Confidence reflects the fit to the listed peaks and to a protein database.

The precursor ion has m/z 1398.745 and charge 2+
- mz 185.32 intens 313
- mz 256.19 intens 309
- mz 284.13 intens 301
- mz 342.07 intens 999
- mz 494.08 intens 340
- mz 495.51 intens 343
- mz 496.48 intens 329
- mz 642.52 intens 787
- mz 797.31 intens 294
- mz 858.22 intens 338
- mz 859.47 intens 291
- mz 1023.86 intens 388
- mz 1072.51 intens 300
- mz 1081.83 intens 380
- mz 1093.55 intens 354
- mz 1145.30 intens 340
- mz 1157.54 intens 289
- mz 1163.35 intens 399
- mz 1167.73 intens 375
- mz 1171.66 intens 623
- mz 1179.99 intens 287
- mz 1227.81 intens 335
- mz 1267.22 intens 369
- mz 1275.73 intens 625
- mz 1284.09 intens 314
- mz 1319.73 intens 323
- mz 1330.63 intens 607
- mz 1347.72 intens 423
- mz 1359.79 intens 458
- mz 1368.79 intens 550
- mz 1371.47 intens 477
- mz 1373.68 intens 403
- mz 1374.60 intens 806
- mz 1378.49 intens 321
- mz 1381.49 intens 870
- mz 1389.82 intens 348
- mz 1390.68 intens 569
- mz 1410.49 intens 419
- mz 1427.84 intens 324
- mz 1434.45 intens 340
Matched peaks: {"y6+": 642.52, "y11+": 1167.73, "y13+": 1427.84, "y21++": 1171.66, "b3+": 342.07, "a7+": 797.31, "parent-H2O++": 1389.82}
Peptide: IDIIPWSEDQATFIVNALQPAEVVK
Confidence: uncertain, 60%
Not ruled out: something unlisted - uncertain, 40%

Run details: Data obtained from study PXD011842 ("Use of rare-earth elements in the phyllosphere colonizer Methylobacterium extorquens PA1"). Sample from Methylorubrum extorquens PA1. Recorded for this sample: strain: PA1; material: bacterial cells. The proteins underwent trypsin digestion. Spectra were acquired by HCD fragmentation; the instrument was Orbitrap Fusion. Fragment m/z values are accurate only to about 0.5.